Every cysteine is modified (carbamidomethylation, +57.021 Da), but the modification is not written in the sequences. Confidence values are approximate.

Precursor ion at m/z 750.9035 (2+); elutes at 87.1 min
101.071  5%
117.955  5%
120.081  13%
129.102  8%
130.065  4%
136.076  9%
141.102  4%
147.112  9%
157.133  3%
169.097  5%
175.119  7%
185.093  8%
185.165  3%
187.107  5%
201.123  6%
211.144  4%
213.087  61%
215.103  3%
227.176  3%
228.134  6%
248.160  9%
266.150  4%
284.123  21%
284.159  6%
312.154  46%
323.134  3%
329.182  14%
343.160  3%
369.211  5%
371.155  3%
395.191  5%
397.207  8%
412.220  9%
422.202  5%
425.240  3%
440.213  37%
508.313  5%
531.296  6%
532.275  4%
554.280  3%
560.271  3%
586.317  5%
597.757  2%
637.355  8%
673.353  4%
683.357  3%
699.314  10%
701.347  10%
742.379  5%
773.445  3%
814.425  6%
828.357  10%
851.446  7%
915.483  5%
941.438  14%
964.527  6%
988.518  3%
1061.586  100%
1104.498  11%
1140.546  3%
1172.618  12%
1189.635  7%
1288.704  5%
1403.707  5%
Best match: PDVQPLVDEFITK
Estimated probability: 0.99
Could also be: none
Chemical formula: C69H109N15O22 | Theoretical neutral mass: 1499.7872 Da | Matched intensity: 69% | Backbone bonds with an ion: 10 of 12 | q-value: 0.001 | Neutral mass: 1499.792 Da | Residues the ladder does not order: P1-D2, V7-D8
Peak labels:
101.071  5% imm. Q
117.955  5% ?
120.081  13% imm. F
129.102  8% y1-H2O
130.065  4% ?
136.076  9% ?
141.102  4% ?
147.112  9% y1
157.133  3% ?
169.097  5% ?
175.119  7% ?
185.093  8% a2
185.165  3% ?
187.107  5% int. DV-CO
201.123  6% ?
211.144  4% int. PL
213.087  61% b2
215.103  3% int. DV
227.176  3% ?
228.134  6% int. VQ
248.160  9% y2
266.150  4% ?
284.123  21% ?
284.159  6% a3
312.154  46% b3
323.134  3% ?
329.182  14% ?
343.160  3% int. DVQ
369.211  5% ?
371.155  3% ?
395.191  5% ?
397.207  8% ?
412.220  9% a4
422.202  5% b4-H2O
425.240  3% int. PLVD
440.213  37% b4
508.313  5% y4
531.296  6% y9 2+
532.275  4% ?
554.280  3% int. PLVDE
560.271  3% ?
586.317  5% y10-H2O 2+
597.757  2% ?
637.355  8% y5
673.353  4% ?
683.357  3% ?
699.314  10% ?
701.347  10% int. PLVDEF
742.379  5% prec-NH3 2+
773.445  3% ?
814.425  6% ?
828.357  10% ?
851.446  7% y7
915.483  5% ?
941.438  14% ?
964.527  6% y8
988.518  3% ?
1061.586  100% y9
1104.498  11% ?
1140.546  3% b10
1172.618  12% y10-NH3
1189.635  7% y10
1288.704  5% y11
1403.707  5% ?

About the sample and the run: Sample from Marchantia polymorpha. Recorded for this sample: run type: fraction series; material: thallus with rhizoids; pooled conditions: Tak-1, Tak-2, Mpfer-1, Mpmri-1; extract: strong cation exchange fractionation; fraction: SCX fraction 6. Digestion protease: trypsin. Note that the data were acquired on Q Exactive Plus with HCD fragmentation.